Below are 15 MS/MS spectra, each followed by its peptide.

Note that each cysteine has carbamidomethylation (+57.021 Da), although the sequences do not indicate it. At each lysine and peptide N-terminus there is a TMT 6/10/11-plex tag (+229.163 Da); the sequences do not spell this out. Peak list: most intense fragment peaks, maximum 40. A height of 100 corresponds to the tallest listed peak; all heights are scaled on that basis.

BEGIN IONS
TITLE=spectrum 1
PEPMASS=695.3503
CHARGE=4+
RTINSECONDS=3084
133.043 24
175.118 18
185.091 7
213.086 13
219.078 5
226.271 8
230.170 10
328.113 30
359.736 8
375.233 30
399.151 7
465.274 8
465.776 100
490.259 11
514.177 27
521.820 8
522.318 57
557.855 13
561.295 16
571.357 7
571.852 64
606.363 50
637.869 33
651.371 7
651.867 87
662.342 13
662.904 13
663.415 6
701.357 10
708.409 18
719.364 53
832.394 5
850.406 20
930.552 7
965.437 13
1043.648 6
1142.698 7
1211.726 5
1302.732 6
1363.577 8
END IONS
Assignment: MKPDIVCIPDDADMGTADSLR
Confidence: 0.99
Other possibilities: none
Elemental formula: C111[13C]8H198N28[15N]2O39S3 | Backbone bonds with an ion: 14 of 20 | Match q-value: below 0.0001 | Observed mass: 2777.372 Da
Interpreted peaks:
  133.043 immonium C(cam)
  175.118 y1
  185.091 internal-PD-CO
  213.086 internal-PD
  230.170 intact tag
  328.113 internal-PDD
  359.736 b2^2+
  375.233 y3
  399.151 internal-PDDA
  465.776 b4^2+
  490.259 y4
  514.177 internal-PDDAD
  522.318 b5^2+
  561.295 y5
  571.852 b6^2+
  651.867 b7^2+
  662.342 y6
  701.357 y7-H2O
  708.409 b8^2+
  719.364 y7
  832.394 y8-H2O
  850.406 y8
  930.552 b4
  965.437 y9
  1142.698 b6
  1302.732 b7
  1363.577 y13

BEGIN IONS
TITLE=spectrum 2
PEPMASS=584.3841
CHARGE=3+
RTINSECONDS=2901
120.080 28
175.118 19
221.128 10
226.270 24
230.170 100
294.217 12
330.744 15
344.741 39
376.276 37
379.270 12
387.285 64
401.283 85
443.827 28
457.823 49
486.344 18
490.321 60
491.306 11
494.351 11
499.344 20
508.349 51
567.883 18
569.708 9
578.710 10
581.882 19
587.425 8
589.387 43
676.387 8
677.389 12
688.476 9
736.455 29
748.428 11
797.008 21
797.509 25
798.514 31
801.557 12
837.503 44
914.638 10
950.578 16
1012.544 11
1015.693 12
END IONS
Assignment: KTLITFVNK
Confidence: 0.99
Other possibilities: none
Elemental formula: C74[13C]12H146N15[15N]3O19 | Backbone bonds with an ion: 8 of 8 | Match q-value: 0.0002 | Observed mass: 1750.130 Da
Interpreted peaks:
  120.080 immonium F
  230.170 intact tag
  294.217 b1^2+
  344.741 b2^2+
  376.276 y1
  401.283 b3^2+
  457.823 b4^2+
  490.321 y2
  499.344 b5-H2O^2+
  508.349 b5^2+
  578.710 p-NH3^3+
  581.882 b6^2+
  587.425 b1
  589.387 y3
  688.476 b2
  736.455 y4
  801.557 b3
  837.503 y5
  914.638 b4
  950.578 y6
  1015.693 b5

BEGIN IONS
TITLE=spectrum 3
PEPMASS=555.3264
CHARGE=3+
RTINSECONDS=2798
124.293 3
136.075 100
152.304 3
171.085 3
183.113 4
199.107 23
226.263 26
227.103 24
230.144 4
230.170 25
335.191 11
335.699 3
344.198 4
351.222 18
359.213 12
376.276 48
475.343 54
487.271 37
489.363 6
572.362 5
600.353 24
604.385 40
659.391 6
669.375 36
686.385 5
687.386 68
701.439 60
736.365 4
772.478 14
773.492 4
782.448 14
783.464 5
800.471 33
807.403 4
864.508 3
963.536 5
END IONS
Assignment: EQISLYPEVK
Confidence: 0.99
Other possibilities: none
Elemental formula: C71[13C]8H128N14[15N]2O22 | Backbone bonds with an ion: 9 of 9 | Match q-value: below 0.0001 | Observed mass: 1662.957 Da
Interpreted peaks:
  136.075 immonium Y
  199.107 internal-PE-CO
  227.103 internal-PE
  230.170 intact tag
  351.222 y4^2+
  359.213 b1
  376.276 y1
  475.343 y2
  487.271 b2
  572.362 a3
  600.353 b3
  604.385 y3
  659.391 a4
  669.375 b4-H2O
  687.386 b4
  701.439 y4
  772.478 a5
  800.471 b5
  864.508 y5
  963.536 b6

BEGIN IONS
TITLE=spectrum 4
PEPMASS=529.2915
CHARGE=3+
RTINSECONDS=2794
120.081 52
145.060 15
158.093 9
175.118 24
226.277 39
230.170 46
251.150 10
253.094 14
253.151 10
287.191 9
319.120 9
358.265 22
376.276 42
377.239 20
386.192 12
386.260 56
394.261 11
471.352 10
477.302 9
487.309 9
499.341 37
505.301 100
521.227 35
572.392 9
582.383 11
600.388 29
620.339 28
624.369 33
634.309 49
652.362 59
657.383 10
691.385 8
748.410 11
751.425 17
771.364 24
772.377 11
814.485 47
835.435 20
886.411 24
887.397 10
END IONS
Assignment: FQFVSGADEK
Confidence: 0.99
Other possibilities: none
Elemental formula: C67[13C]8H114N14[15N]2O21 | Backbone bonds with an ion: 8 of 9 | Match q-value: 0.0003 | Observed mass: 1584.853 Da
Interpreted peaks:
  120.081 immonium F
  145.060 internal-SG
  230.170 intact tag
  358.265 y1-H2O
  376.276 y1
  377.239 b1
  477.302 a2
  487.309 y2-H2O
  505.301 b2
  620.339 y3
  624.369 a3
  652.362 b3
  691.385 y4
  748.410 y5
  751.425 b4
  835.435 y6

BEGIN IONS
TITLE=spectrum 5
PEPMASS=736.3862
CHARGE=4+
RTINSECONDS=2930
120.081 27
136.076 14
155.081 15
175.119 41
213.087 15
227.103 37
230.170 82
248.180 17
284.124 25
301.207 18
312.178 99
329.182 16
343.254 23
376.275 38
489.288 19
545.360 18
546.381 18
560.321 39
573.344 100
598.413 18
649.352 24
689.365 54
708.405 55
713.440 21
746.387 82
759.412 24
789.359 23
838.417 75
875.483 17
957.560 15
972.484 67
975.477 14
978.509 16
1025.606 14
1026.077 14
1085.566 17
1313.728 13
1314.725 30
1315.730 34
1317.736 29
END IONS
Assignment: TSAAEGPELVSLQVLDQHPVGTGDHR
Confidence: 0.90
Other possibilities: none
Elemental formula: C123[13C]4H205N36[15N]O43 | Backbone bonds with an ion: 10 of 25 | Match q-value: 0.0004 | Observed mass: 2941.516 Da
Interpreted peaks:
  175.119 y1
  230.170 intact tag
  284.124 internal-EGP
  312.178 y2
  329.182 internal-SLQ
  489.288 b3
  560.321 b4
  689.365 b5
  746.387 b6
  838.417 y8
  972.484 b8
  975.477 y9
  1085.566 b9

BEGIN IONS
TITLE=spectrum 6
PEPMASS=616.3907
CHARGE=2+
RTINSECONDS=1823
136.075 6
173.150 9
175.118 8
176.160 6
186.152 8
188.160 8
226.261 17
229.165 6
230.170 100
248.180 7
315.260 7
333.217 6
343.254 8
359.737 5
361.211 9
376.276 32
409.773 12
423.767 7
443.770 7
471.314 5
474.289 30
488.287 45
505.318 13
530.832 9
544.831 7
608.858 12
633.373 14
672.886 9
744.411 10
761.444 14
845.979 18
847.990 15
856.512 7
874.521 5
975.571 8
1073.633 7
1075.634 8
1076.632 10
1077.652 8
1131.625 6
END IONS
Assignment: LQASQVK
Confidence: 0.85
Other possibilities: none
Elemental formula: C49[13C]8H100N12[15N]2O15 | Backbone bonds with an ion: 3 of 6 | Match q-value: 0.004 | Observed mass: 1230.767 Da
Interpreted peaks:
  230.170 intact tag
  315.260 a1
  343.254 b1
  376.276 y1
  471.314 b2
  856.512 b6

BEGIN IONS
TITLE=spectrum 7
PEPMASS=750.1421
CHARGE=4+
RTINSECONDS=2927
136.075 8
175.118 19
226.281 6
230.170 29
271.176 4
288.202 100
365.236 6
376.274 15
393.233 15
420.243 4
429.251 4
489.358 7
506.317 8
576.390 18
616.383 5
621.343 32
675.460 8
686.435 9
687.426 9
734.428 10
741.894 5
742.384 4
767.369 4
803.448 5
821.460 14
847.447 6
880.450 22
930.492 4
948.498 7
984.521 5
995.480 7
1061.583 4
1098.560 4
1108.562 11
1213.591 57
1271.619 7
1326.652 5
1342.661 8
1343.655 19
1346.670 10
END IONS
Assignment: LATTACTLGDGEAVGADSGTSSAVSLK
Confidence: 0.90
Other possibilities: none
Elemental formula: C119[13C]8H215N31[15N]2O47S | Backbone bonds with an ion: 9 of 26 | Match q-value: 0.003 | Observed mass: 2996.539 Da
Interpreted peaks:
  230.170 intact tag
  365.236 y5-NH3^2+
  376.274 y1
  489.358 y2
  576.390 y3
  616.383 b4
  675.460 y4
  687.426 b5
  847.447 b6
  930.492 b7-H2O
  948.498 b7
  1061.583 b8

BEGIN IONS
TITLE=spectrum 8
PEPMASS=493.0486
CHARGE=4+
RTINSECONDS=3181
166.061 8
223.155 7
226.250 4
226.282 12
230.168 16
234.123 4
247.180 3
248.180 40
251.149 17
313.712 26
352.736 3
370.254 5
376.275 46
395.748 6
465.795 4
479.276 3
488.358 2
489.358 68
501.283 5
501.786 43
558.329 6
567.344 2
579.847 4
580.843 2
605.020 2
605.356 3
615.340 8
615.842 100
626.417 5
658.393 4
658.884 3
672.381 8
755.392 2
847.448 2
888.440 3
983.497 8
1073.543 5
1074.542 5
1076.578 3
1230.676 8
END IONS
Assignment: ERDQDKIHLK
Confidence: 0.85
Other possibilities: none
Elemental formula: C78[13C]12H152N21[15N]3O24 | Backbone bonds with an ion: 4 of 9 | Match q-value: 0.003 | Observed mass: 1968.165 Da
Interpreted peaks:
  223.155 internal-IH-CO
  230.168 intact tag
  251.149 internal-IH
  313.712 y3^2+
  370.254 y4^2+
  376.275 y1
  489.358 y2
  615.842 b6^2+
  626.417 y3
  672.381 b7^2+
  1230.676 b6

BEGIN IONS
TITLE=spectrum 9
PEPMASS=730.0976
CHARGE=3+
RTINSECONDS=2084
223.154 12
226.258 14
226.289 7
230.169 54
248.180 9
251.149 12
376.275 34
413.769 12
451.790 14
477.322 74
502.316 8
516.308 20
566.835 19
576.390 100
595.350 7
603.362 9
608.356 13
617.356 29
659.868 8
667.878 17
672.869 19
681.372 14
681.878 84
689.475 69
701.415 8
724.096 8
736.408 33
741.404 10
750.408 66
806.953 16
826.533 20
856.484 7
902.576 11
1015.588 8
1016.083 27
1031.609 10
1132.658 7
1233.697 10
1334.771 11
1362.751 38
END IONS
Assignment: SKVEETTEHLVTK
Confidence: 0.99
Other possibilities: none
Elemental formula: C88[13C]12H169N20[15N]3O30 | Backbone bonds with an ion: 9 of 12 | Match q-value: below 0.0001 | Observed mass: 2187.271 Da
Interpreted peaks:
  223.154 internal-HL-CO
  230.169 intact tag
  251.149 internal-HL
  376.275 y1
  413.769 y5^2+
  451.790 b4^2+
  477.322 y2
  516.308 b5^2+
  566.835 b6^2+
  576.390 y3
  608.356 b7-H2O^2+
  617.356 b7^2+
  672.869 b8-H2O^2+
  681.878 b8^2+
  689.475 y4
  724.096 p-H2O^3+
  741.404 b9-H2O^2+
  750.408 b9^2+
  806.953 b10^2+
  826.533 y5
  856.484 b11^2+
  902.576 b4
  1031.609 b5
  1132.658 b6
  1233.697 b7
  1362.751 b8

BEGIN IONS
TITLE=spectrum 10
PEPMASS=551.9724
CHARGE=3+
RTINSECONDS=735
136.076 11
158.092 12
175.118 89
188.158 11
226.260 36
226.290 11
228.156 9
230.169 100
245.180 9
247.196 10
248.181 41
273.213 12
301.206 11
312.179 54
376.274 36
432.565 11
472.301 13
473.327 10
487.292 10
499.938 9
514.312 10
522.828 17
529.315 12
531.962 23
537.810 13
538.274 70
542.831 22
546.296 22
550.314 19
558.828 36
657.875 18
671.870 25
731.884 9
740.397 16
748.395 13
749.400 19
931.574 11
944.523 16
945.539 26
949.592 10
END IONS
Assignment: EKERDPEHR
Confidence: 0.85
Other possibilities: none
Elemental formula: C64[13C]8H118N20[15N]2O22 | Backbone bonds with an ion: 3 of 8 | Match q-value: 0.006 | Observed mass: 1652.895 Da
Interpreted peaks:
  158.092 y1-NH3
  175.118 y1
  230.169 intact tag
  312.179 y2
  538.274 y4
  546.296 p-NH3^3+
  550.314 b5-NH3^2+
  558.828 b5^2+
  671.870 b7^2+
  731.884 b8-NH3^2+
  740.397 b8^2+

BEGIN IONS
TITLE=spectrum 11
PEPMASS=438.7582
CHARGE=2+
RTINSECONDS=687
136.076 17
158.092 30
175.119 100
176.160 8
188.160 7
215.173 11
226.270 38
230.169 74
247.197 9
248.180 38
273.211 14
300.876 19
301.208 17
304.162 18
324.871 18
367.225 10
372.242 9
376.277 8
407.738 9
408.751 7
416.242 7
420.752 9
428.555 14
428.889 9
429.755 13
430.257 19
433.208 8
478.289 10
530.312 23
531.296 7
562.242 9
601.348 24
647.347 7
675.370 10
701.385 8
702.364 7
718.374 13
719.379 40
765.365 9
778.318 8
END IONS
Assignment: AAASATR
Confidence: 0.90
Other possibilities: none
Elemental formula: C33[13C]4H66N11[15N]O12 | Backbone bonds with an ion: 5 of 6 | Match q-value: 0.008 | Observed mass: 875.502 Da
Interpreted peaks:
  158.092 y1-NH3
  175.119 y1
  230.169 intact tag
  273.211 a1
  301.208 b1
  372.242 b2
  429.755 p-H2O^2+
  530.312 b4
  601.348 b5

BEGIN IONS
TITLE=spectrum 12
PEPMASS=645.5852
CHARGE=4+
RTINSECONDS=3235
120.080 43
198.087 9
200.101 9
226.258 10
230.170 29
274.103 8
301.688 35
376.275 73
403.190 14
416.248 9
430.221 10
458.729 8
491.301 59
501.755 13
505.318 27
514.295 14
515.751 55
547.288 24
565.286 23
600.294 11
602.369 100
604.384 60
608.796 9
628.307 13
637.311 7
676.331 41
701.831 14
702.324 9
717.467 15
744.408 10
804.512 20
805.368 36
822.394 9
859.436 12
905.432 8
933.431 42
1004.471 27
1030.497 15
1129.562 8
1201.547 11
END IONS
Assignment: FHMVDGNVSGEFTDLVPEK
Confidence: 0.99
Other possibilities: none
Elemental formula: C110[13C]8H181N25[15N]2O35S | Backbone bonds with an ion: 12 of 18 | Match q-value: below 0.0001 | Observed mass: 2578.312 Da
Interpreted peaks:
  120.080 immonium F
  230.170 intact tag
  274.103 internal-SGE
  301.688 y3^2+
  376.275 y1
  430.221 b5^2+
  458.729 b6^2+
  505.318 y2
  514.295 b2
  515.751 b7^2+
  565.286 b8^2+
  600.294 b9-NH3^2+
  602.369 y3
  608.796 b9^2+
  628.307 b10-H2O^2+
  637.311 b10^2+
  701.831 b11^2+
  744.408 b4
  859.436 b5
  1030.497 b7
  1129.562 b8

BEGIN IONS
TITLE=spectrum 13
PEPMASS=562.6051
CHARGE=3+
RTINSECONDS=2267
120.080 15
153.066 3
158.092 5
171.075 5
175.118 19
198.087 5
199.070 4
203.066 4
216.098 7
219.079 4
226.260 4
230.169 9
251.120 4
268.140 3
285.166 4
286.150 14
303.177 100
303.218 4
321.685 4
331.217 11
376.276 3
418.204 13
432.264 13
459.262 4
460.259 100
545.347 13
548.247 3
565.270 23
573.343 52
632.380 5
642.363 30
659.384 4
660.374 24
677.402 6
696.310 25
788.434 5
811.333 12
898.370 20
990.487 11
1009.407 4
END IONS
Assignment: TELSQSDMFDQR
Confidence: 0.99
Other possibilities: none
Elemental formula: C67[13C]4H113N18[15N]O26S | Backbone bonds with an ion: 11 of 11 | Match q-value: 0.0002 | Observed mass: 1684.793 Da
Interpreted peaks:
  120.080 immonium F
  158.092 y1-NH3
  175.118 y1
  198.087 internal-SQ-H2O
  203.066 internal-SD
  216.098 internal-SQ
  230.169 intact tag
  285.166 y2-H2O
  286.150 y2-NH3
  303.177 y2
  303.218 a1
  331.217 b1
  418.204 y3
  432.264 a2
  460.259 b2
  545.347 a3
  548.247 y4-NH3
  565.270 y4
  573.343 b3
  632.380 a4
  642.363 b4-H2O
  660.374 b4
  696.310 y5
  788.434 b5
  811.333 y6
  898.370 y7
  990.487 b7
  1009.407 y8-NH3

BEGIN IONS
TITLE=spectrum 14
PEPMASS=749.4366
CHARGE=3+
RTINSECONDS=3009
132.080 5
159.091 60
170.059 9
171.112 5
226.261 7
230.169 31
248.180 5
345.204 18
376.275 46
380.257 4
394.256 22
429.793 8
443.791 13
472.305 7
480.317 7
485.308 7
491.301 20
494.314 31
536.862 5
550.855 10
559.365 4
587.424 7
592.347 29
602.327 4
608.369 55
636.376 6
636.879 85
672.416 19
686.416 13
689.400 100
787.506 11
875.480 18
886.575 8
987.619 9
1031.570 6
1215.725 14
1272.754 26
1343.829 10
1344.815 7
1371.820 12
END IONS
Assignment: KAEVTLDGVWPTDK
Confidence: 0.99
Other possibilities: none
Elemental formula: C94[13C]12H171N20[15N]3O29 | Backbone bonds with an ion: 12 of 13 | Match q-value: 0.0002 | Observed mass: 2245.288 Da
Interpreted peaks:
  159.091 immonium W
  230.169 intact tag
  345.204 y4^2+
  376.275 y1
  394.256 b3^2+
  443.791 b4^2+
  485.308 b5-H2O^2+
  491.301 y2
  494.314 b5^2+
  550.855 b6^2+
  587.424 b1
  592.347 y3
  608.369 b7^2+
  636.879 b8^2+
  686.416 b9^2+
  689.400 y4
  787.506 b3
  875.480 y5
  886.575 b4
  987.619 b5
  1031.570 y7
  1215.725 b7
  1272.754 b8
  1343.829 a9
  1371.820 b9

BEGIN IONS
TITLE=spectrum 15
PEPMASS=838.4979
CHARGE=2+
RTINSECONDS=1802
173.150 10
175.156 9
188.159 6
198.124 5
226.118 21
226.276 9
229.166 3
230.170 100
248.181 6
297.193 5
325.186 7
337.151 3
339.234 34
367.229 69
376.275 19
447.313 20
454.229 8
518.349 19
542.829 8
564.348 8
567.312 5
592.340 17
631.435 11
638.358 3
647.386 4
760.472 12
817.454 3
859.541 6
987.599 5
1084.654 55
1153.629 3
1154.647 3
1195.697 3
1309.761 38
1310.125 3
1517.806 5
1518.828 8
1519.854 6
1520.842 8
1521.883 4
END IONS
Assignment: HPQPGAVELAAK
Confidence: 0.99
Other possibilities: none
Elemental formula: C70[13C]8H128N18[15N]2O20 | Backbone bonds with an ion: 9 of 11 | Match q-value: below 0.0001 | Observed mass: 1674.981 Da
Interpreted peaks:
  198.124 internal-PQ-CO
  226.118 internal-PQ
  230.170 intact tag
  325.186 internal-PGAV
  339.234 a1
  367.229 b1
  376.275 y1
  447.313 y2
  454.229 internal-PGAVE
  518.349 y3
  542.829 y9^2+
  564.348 a3
  567.312 internal-PGAVEL
  592.340 b3
  631.435 y4
  760.472 y5
  817.454 b6
  859.541 y6
  987.599 y8
  1084.654 y9
  1195.697 y10-NH3
  1309.761 y11

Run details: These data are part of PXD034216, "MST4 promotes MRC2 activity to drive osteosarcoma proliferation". In terms of species, the sample is from Homo sapiens. Conditions of this sample: strain: SaOS-2; material: osteosarcoma cells; tmt mix: MST4 overexpression and empty vector control, three replicates each. Digestion: trypsin. Setup: Orbitrap Fusion, HCD.